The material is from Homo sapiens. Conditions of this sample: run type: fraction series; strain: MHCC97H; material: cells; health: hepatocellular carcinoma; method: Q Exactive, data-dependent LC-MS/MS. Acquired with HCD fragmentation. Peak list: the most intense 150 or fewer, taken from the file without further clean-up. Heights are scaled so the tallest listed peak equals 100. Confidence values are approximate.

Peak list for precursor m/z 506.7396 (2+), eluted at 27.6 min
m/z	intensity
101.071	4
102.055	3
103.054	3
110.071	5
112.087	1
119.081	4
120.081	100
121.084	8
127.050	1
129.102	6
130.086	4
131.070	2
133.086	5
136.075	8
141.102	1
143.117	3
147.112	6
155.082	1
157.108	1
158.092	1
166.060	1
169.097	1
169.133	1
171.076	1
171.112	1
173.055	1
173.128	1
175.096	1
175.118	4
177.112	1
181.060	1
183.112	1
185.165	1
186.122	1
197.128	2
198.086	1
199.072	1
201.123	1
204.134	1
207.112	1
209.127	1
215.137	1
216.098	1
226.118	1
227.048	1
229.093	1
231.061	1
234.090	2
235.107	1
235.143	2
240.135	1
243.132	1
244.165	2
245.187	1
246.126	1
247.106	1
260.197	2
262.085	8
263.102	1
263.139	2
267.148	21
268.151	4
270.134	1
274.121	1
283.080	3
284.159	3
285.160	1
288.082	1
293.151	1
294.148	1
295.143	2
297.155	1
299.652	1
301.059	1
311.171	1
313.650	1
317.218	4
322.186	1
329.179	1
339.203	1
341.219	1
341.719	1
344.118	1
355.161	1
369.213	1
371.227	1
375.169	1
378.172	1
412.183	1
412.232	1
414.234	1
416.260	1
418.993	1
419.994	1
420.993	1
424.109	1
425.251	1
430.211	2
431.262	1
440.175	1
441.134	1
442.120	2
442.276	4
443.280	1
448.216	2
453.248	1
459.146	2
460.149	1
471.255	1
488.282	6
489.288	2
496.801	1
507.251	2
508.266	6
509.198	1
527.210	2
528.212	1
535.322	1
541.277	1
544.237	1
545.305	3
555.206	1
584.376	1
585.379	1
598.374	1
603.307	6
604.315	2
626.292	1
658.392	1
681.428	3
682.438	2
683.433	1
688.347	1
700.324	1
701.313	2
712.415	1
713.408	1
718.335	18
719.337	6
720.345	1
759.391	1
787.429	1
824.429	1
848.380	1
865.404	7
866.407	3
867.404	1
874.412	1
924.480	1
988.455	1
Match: FFDDGNGLK
Confidence in the match: 0.99
Also possible: none found
Error: -1.5 ppm
Explained intensity: 58%
Backbone bonds with an ion: 8 of 8
From protein: Signal peptidase complex subunit 3 (SPCS3, P61009)
Residues: 129-137
Organism: Homo sapiens
Neutral mass: 1011.465 Da
Stretches of unproven order: none
Assigned peaks: Imm-F (120.081), Imm-F isotope (121.084), y1-H2O (129.102), y1-NH3 (130.086), int(GL-CO) (143.117), y1 (147.112), int(GL) (171.112), int(DG) (173.055), int(GNG) (229.093), int(DD) (231.061), int(FD-CO) (235.107), y2 (260.197), int(FD) (263.102), a2 (267.148), a2 isotope (268.151), int(DDG) (288.082), y6-H2O++ (293.151), b2 (295.143), y3 (317.218), int(DGNG) (344.118), y4-NH3 (414.234), y4 (431.262), y5-NH3 (471.255), y5 (488.282), y5 isotope (489.288), y6 (603.307), y6 isotope (604.315), y7-H2O (700.324), y7-NH3 (701.313), y7 (718.335), y7 isotope (719.337), y7 2nd isotope (720.345), y8-NH3 (848.380), y8 (865.404), y8 isotope (866.407), y8 2nd isotope (867.404)